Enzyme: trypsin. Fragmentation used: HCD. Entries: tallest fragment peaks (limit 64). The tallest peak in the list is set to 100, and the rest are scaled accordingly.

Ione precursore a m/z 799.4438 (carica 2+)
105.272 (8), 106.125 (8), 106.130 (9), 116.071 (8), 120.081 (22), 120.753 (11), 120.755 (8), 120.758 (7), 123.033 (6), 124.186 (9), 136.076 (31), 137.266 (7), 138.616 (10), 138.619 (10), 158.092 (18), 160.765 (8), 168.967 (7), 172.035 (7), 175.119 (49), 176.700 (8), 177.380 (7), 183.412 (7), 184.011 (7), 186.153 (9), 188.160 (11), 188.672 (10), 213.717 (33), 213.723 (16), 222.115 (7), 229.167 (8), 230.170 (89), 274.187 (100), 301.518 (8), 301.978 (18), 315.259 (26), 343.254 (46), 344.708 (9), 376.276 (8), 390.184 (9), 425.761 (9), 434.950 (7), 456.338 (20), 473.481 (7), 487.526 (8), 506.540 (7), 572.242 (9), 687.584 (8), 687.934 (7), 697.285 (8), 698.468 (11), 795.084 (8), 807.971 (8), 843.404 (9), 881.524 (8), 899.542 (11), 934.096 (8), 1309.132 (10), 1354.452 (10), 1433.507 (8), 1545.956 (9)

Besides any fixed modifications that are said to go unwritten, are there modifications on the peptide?
Yes (a TMT 6/10/11-plex tag on the N-terminus).

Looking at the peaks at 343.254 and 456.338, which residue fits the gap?
Taking the difference yields 113.084, in agreement with leucine or isoleucine (L/I), residue mass 113.084.

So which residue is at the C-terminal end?
It is arginine (R).

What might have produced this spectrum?
[TMT6plex]-LILEGSGYFDVR
Confidence: 0.99

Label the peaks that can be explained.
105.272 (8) unassigned, 106.125 (8) unassigned, 106.130 (9) unassigned, 116.071 (8) unassigned, 120.081 (22) imm F, 120.753 (11) unassigned, 120.755 (8) unassigned, 120.758 (7) unassigned, 123.033 (6) unassigned, 124.186 (9) unassigned, 136.076 (31) imm Y, 137.266 (7) unassigned, 138.616 (10) unassigned, 138.619 (10) unassigned, 158.092 (18) y1-NH3, 160.765 (8) unassigned, 168.967 (7) unassigned, 172.035 (7) unassigned, 175.119 (49) y1, 176.700 (8) unassigned, 177.380 (7) unassigned, 183.412 (7) unassigned, 184.011 (7) unassigned, 186.153 (9) unassigned, 188.160 (11) unassigned, 188.672 (10) unassigned, 213.717 (33) unassigned, 213.723 (16) unassigned, 222.115 (7) unassigned, 229.167 (8) unassigned, 230.170 (89) whole tag, 274.187 (100) y2, 301.518 (8) unassigned, 301.978 (18) unassigned, 315.259 (26) a1, 343.254 (46) b1, 344.708 (9) unassigned, 376.276 (8) unassigned, 390.184 (9) unassigned, 425.761 (9) unassigned, 434.950 (7) unassigned, 456.338 (20) b2, 473.481 (7) unassigned, 487.526 (8) unassigned, 506.540 (7) unassigned, 572.242 (9) unassigned, 687.584 (8) unassigned, 687.934 (7) unassigned, 697.285 (8) unassigned, 698.468 (11) b4, 795.084 (8) unassigned, 807.971 (8) unassigned, 843.404 (9) y7, 881.524 (8) b7-H2O, 899.542 (11) b7, 934.096 (8) unassigned, 1309.132 (10) unassigned, 1354.452 (10) unassigned, 1433.507 (8) unassigned, 1545.956 (9) unassigned

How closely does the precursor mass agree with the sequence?
Taking 799.4430 as the calculated m/z, the error equals +1.0 ppm.